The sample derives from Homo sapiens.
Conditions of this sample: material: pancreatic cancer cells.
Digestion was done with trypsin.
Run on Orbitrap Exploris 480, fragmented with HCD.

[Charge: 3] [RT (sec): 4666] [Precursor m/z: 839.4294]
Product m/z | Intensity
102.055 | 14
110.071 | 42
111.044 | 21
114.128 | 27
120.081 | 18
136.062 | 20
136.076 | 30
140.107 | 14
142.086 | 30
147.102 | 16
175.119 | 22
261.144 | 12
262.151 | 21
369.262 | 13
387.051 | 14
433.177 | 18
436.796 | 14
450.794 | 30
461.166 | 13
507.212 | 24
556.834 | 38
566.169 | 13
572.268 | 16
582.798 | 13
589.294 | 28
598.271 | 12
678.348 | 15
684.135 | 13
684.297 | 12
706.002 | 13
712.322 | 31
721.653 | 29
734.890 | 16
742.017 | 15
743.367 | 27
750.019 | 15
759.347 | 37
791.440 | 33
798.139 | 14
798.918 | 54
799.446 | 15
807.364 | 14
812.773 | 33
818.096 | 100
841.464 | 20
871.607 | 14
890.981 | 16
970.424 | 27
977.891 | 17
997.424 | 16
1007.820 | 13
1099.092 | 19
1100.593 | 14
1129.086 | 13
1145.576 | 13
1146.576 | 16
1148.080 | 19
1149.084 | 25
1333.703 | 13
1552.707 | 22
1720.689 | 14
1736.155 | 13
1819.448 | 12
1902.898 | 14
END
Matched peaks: y1 = 175.119, y2 = 262.151, y5 = 589.294, y7 = 807.364, b1 2+ = 369.262, b2 2+ = 450.794, b4 2+ = 556.834, b5 2+ = 678.348, b6 2+ = 734.890, b7 2+ = 798.918, b9 2+ = 890.981, y5-NH3 = 572.268, y7-CH4SO = 743.367, y13-CH4SO = 1552.707, p-CH4SO 3+ = 818.096, imm. E = 102.055, imm. Y = 136.076
Shortlist: {"[TMTpro]-K[TMTpro]YPDY[Phospho]IQIAM[Oxidation]PTESR": 0.99}
Modified residues: a TMTpro tag on the N-terminus, a TMTpro tag on K1, phosphorylation on Y5 and oxidation on M10; Chemical formula: C97[13C]14H177N22[15N]4O35PS; Calculated mass: 2515.2679 Da; Precursor error: -0.6 ppm; Share of listed intensity explained: 35%; Bond coverage: 11 of 14; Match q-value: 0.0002; From protein: Phosphatidylcholine:ceramide cholinephosphotransferase 2 (SGMS2, Q8NHU3); Position in protein: 55-69; Protein's organism: Homo sapiens; Observed mass: 2515.266 Da